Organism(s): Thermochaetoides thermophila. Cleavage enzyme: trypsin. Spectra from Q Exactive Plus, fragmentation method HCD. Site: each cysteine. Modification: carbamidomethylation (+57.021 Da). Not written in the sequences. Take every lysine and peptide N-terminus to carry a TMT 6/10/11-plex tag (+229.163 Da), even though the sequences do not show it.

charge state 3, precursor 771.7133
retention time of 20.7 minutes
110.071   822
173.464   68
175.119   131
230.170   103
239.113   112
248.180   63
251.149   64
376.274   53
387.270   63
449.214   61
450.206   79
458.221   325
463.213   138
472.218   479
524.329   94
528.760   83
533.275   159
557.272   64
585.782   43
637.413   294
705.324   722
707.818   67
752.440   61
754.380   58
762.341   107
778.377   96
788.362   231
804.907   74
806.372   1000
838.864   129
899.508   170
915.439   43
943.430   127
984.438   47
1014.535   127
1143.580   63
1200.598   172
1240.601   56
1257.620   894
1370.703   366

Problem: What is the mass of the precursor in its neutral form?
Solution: It comes to 2312.118 Da, via (m/z − 1.00728) × 3.

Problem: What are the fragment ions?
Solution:
- imm H, 110.071
- y1, 175.119
- tag ion, 230.170
- internal-TH, 239.113
- internal-HL, 251.149
- y3, 387.270
- b7-18(2+), 463.213
- b7(2+), 472.218
- y4, 524.329
- b8(2+), 528.760
- b3, 533.275
- b9(2+), 557.272
- b10(2+), 585.782
- y5, 637.413
- b5, 705.324
- b12(2+), 707.818
- y6, 752.440
- y13(2+), 754.380
- a6, 778.377
- b6-18, 788.362
- y14(2+), 804.907
- b6, 806.372
- b14(2+), 838.864
- y7, 899.508
- a7, 915.439
- b7, 943.430
- y8, 1014.535
- y9, 1143.580
- y10, 1200.598
- y11-17, 1240.601
- y11, 1257.620
- y12, 1370.703

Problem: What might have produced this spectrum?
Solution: {"STN[Deamidated]GDTHLGGEDFDIHLVR": "95%"}

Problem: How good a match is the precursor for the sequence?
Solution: -2.4 ppm, based on a calculated m/z of 771.7151.

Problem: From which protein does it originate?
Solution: Iron-sulfur cluster biogenesis chaperone, mitochondrial (CTHT_0033740, G0S5V3, Chaetomium thermophilum), residues 254 to 272.

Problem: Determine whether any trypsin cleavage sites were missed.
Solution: The peptide contains none.

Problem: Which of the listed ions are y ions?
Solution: y1, y3, y4, y5, y6, y7, y8, y9, y10, y11, y12, y13 and y14.